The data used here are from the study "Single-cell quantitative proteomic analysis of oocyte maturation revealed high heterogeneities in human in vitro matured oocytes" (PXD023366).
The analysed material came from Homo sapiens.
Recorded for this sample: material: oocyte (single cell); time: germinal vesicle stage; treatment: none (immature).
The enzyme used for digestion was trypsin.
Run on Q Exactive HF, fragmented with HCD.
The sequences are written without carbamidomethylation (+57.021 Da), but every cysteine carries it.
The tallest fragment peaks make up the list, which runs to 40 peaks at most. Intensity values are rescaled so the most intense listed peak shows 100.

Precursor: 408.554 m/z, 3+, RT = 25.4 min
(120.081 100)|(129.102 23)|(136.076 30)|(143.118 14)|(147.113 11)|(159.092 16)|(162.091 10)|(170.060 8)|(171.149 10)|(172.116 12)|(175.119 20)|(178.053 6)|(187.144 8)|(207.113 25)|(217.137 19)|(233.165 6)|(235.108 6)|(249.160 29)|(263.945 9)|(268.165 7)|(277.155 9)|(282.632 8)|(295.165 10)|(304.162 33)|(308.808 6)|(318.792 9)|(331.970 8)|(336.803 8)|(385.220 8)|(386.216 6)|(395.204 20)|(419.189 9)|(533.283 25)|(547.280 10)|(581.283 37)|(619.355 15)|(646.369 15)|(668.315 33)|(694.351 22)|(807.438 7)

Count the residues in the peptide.
10 residues in total.

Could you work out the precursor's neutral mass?
By the relation M = (m/z − 1.00728) × 3, M is 1222.640 Da.

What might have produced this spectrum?
MLATLFKDER, near certain

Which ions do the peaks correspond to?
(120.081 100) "Imm-F"|(129.102 23) "?"|(136.076 30) "?"|(143.118 14) "?"|(147.113 11) "?"|(159.092 16) "?"|(162.091 10) "?"|(170.060 8) "?"|(171.149 10) "?"|(172.116 12) "?"|(175.119 20) "y1"|(178.053 6) "?"|(187.144 8) "?"|(207.113 25) "?"|(217.137 19) "a2"|(233.165 6) "?"|(235.108 6) "?"|(249.160 29) "?"|(263.945 9) "?"|(268.165 7) "?"|(277.155 9) "?"|(282.632 8) "?"|(295.165 10) "?"|(304.162 33) "y2"|(308.808 6) "?"|(318.792 9) "?"|(331.970 8) "?"|(336.803 8) "?"|(385.220 8) "?"|(386.216 6) "?"|(395.204 20) "?"|(419.189 9) "y3"|(533.283 25) "?"|(547.280 10) "y4"|(581.283 37) "?"|(619.355 15) "?"|(646.369 15) "?"|(668.315 33) "?"|(694.351 22) "y5"|(807.438 7) "y6"

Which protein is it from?
COP9 signalosome complex subunit 4 (COPS4, Q9BT78), residues 245 to 254.

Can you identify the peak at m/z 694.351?
m/z: 694.351 | Ion: y5 | Description: the last 5 residues (FKDER), charge 1+

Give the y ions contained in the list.
y1, y2, y3, y4, y5 and y6.

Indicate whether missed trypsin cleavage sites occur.
1, after K7.